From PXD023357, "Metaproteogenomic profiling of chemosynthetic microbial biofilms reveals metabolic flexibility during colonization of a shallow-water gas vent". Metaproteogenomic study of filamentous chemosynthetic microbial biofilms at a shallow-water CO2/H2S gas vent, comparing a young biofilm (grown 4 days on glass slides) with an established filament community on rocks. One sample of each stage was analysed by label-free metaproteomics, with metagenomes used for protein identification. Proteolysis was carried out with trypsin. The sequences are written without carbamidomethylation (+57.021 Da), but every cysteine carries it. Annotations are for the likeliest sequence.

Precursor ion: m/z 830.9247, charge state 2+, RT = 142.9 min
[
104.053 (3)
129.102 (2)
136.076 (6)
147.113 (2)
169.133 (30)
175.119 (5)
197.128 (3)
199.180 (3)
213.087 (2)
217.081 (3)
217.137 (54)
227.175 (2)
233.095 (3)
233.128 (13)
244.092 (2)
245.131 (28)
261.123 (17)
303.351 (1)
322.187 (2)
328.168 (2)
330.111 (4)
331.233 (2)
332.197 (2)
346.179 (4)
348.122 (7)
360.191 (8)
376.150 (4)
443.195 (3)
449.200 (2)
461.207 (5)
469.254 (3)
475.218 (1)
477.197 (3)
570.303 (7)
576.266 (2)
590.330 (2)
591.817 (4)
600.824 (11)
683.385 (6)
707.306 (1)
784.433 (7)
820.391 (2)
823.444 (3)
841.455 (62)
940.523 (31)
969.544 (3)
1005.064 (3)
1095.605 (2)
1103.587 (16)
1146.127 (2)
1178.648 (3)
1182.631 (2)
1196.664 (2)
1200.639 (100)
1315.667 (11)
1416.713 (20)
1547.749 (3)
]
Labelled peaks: -
Leading candidate: no confident match